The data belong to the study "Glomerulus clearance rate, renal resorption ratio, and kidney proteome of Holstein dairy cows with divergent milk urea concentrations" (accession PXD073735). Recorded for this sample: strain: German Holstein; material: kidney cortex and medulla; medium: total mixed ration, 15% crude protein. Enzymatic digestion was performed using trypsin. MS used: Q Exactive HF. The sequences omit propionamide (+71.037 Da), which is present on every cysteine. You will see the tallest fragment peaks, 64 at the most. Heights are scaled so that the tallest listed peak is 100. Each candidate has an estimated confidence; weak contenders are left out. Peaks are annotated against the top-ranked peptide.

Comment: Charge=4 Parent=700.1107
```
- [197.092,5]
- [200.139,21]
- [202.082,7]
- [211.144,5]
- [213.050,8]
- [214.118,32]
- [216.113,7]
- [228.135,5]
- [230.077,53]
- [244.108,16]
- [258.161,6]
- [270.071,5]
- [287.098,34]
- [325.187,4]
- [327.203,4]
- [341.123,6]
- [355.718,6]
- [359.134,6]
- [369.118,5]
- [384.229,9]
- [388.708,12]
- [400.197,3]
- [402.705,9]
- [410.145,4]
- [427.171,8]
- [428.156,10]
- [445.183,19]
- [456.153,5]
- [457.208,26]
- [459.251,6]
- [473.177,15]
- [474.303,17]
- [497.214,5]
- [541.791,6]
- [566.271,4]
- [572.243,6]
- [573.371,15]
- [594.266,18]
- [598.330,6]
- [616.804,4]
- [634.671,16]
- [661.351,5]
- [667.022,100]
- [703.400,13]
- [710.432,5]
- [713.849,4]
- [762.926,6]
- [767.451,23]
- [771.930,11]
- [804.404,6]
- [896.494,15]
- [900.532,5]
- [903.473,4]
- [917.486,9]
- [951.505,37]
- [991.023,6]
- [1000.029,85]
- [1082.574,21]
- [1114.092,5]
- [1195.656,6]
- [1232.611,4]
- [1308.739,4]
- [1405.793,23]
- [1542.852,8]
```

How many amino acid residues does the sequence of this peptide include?
24 residues in total.

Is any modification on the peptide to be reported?
No reportable modification.

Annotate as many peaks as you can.
internal NL-CO = 200.139, a2 = 202.082, internal LP = 211.144, b2-NH3 = 213.050, internal VN = 214.118, internal GW-CO = 216.113, internal NL = 228.135, b2 = 230.077, internal GW = 244.108, b3-NH3 = 270.071, b3 = 287.098, internal NLP = 325.187, internal VNL = 327.203, y6^2 = 355.718, internal DGW = 359.134, y7^2 = 384.229, internal WVN = 400.197, a4 = 445.183, b4-NH3 = 456.153, internal PPFD = 457.208, b4 = 473.177, y4 = 474.303, internal PFDH = 497.214, y9^2 = 541.791, b5 = 572.243, y5 = 573.371, internal PPFDH = 594.266, y10^2 = 598.330, y16^3 = 634.671, y17^3 = 667.022, y12^2 = 703.400, y6 = 710.432, y13-H2O^2 = 762.926, y7 = 767.451, y13^2 = 771.930, y8 = 896.494, y16^2 = 951.505, y17-H2O^2 = 991.023, y17^2 = 1000.029, y9 = 1082.574, y10 = 1195.656, y11 = 1308.739, y12 = 1405.793, y13 = 1542.852

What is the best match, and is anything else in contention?
- NDGWVNLPPFDHPLIWEGHVSLVR | 0.99

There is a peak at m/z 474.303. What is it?
The signal at m/z 474.303 corresponds to y4, namely the last 4 residues (SLVR), charge 1+.

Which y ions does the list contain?
y4, y5, y6, y7, y8, y9, y10, y11, y12, y13, y16 and y17.